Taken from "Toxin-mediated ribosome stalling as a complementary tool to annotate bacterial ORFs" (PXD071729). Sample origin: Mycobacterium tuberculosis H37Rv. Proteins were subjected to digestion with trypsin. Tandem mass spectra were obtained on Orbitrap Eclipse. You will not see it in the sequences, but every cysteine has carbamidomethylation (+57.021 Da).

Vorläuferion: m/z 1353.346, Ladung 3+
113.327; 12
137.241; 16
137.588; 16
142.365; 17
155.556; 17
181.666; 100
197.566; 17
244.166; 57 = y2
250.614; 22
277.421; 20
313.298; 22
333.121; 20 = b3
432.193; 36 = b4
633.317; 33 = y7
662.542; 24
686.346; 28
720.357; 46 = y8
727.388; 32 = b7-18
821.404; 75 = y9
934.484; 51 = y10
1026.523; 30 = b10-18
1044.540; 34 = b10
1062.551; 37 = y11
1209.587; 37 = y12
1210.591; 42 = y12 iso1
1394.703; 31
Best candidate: GM[Oxidation]QVLTVADLLASDPIGPIEVGEDDLALM[Oxidation]QLTSGSTGSPK
Assignment confidence: 90%
Not ruled out: n/a
Chemical formula: C173H289N43O64S2; Calculated monoisotopic mass: 4057.0123 Da; Matched intensity: 61%; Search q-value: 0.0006; Source protein: Putative ligase Rv1013 (pks16, O05598); Location: 129-168; Taxon: Mycobacterium tuberculosis; Precursor neutral mass: 4057.016 Da